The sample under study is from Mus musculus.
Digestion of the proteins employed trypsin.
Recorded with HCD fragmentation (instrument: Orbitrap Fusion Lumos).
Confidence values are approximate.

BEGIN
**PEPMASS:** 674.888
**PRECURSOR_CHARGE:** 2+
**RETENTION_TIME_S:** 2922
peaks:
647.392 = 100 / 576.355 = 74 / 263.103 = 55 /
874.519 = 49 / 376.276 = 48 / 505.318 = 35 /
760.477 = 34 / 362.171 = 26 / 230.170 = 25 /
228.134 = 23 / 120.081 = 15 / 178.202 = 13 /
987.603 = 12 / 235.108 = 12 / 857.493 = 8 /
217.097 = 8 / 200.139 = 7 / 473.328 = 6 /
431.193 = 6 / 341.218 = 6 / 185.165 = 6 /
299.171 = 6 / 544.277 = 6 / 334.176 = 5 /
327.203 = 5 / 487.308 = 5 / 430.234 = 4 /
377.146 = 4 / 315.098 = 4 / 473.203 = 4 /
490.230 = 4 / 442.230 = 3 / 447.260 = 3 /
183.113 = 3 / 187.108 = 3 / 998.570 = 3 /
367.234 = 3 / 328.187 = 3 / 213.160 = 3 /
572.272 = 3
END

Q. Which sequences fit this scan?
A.
  FDVINLAAEK(+229.16) (almost certain)

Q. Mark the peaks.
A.
120.081  imm. F
185.165  int. VI-CO
200.139  int. IN-CO
213.160  int. VI
228.134  int. IN
230.170  intact tag
235.108  a2
263.103  b2
299.171  int. NLA
327.203  int. VIN
328.187  int. DVI
334.176  a3
341.218  int. INL
362.171  b3
376.276  y1
442.230  int. DVIN
487.308  y2-H2O
505.318  y2
572.272  b5-NH3
576.355  y3
647.392  y4
760.477  y5
857.493  y6-NH3
874.519  y6
987.603  y7

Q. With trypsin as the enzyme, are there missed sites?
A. No, none.

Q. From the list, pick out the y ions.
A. y1, y2, y3, y4, y5, y6 and y7.

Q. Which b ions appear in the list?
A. b2 and b3.

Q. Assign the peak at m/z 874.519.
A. The ion y6 accounts for m/z 874.519: the last 6 residues (NLAAEK), charge 1+.